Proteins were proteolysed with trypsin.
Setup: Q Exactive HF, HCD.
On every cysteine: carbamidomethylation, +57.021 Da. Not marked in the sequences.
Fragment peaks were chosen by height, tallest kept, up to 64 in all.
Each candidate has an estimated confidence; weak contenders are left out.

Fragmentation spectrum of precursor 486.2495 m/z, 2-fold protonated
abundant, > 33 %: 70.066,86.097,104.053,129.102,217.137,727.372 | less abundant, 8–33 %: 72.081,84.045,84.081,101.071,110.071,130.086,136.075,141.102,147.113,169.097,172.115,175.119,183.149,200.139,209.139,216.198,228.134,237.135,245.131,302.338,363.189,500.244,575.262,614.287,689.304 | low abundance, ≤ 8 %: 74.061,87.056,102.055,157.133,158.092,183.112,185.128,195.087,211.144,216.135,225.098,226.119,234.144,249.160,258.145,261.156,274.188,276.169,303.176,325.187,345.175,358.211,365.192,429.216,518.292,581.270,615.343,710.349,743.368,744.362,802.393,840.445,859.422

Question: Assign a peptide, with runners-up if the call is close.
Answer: MILNHSEK (90%)

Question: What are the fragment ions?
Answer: 217.137 [a2+], 86.097 [imm(L/I)], 129.102 [y1-H2O+], 104.053 [imm(M)], 727.372 [y6+], 110.071 [imm(H)], 84.081 [imm(K-NH3)], 147.113 [y1+], 245.131 [b2+], 614.287 [y5+], 130.086 [y1-NH3+], 200.139 [internal LN-CO], 363.189 [y3+], 84.045 [imm(E-H2O)], 228.134 [internal LN], 500.244 [y4+], 840.445 [y7+], 710.349 [y6-NH3+], 365.192 [internal LNH], 225.098 [internal HS], 358.211 [b3+], 102.055 [imm(E)], 345.175 [y3-H2O+], 258.145 [y2-H2O+], 87.056 [imm(N)]

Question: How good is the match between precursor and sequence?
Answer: Calculated m/z 486.2526 implies an error of -6.3 ppm.

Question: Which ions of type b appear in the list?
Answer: b2 and b3.